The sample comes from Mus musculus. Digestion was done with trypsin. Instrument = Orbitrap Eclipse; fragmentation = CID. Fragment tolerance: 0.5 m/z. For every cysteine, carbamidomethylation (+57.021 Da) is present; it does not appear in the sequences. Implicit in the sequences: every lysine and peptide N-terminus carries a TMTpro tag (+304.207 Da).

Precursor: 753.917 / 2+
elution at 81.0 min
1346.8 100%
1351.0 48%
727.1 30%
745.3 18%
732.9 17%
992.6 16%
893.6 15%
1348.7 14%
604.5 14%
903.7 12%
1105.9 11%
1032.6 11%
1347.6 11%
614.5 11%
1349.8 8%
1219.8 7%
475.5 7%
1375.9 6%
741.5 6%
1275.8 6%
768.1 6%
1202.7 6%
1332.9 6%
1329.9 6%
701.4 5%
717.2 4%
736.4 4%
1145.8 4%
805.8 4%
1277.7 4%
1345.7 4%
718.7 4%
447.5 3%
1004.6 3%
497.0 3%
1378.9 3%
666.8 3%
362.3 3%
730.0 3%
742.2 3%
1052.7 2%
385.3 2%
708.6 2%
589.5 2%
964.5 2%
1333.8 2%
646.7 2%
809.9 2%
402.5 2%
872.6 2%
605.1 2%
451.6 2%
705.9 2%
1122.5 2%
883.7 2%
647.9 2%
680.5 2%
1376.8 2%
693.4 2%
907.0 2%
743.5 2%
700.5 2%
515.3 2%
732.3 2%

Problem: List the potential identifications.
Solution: GIECEVINLR, probability 99%

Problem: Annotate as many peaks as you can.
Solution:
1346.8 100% unassigned
1351.0 48% unassigned
727.1 30% unassigned
745.3 18% prec-18^2
732.9 17% unassigned
992.6 16% b6
893.6 15% b5
1348.7 14% unassigned
604.5 14% b3
903.7 12% y7
1105.9 11% b7
1032.6 11% y8
1347.6 11% unassigned
614.5 11% y5
1349.8 8% unassigned
1219.8 7% b8
475.5 7% b2
1375.9 6% unassigned
741.5 6% unassigned
1275.8 6% unassigned
768.1 6% unassigned
1202.7 6% b8-17
1332.9 6% b9
1329.9 6% unassigned
701.4 5% unassigned
717.2 4% unassigned
736.4 4% a4
1145.8 4% y9
805.8 4% unassigned
1277.7 4% unassigned
1345.7 4% unassigned
718.7 4% unassigned
447.5 3% a2
1004.6 3% unassigned
497.0 3% unassigned
1378.9 3% unassigned
666.8 3% unassigned
362.3 3% b1
730.0 3% unassigned
742.2 3% unassigned
1052.7 2% unassigned
385.3 2% y3-17
708.6 2% unassigned
589.5 2% unassigned
964.5 2% unassigned
1333.8 2% b9 13C
646.7 2% unassigned
809.9 2% unassigned
402.5 2% unassigned
872.6 2% unassigned
605.1 2% unassigned
451.6 2% unassigned
705.9 2% unassigned
1122.5 2% unassigned
883.7 2% unassigned
647.9 2% unassigned
680.5 2% unassigned
1376.8 2% unassigned
693.4 2% unassigned
907.0 2% unassigned
743.5 2% unassigned
700.5 2% unassigned
515.3 2% unassigned
732.3 2% unassigned

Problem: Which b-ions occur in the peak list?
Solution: b1, b2, b3, b5, b6, b7, b8 and b9.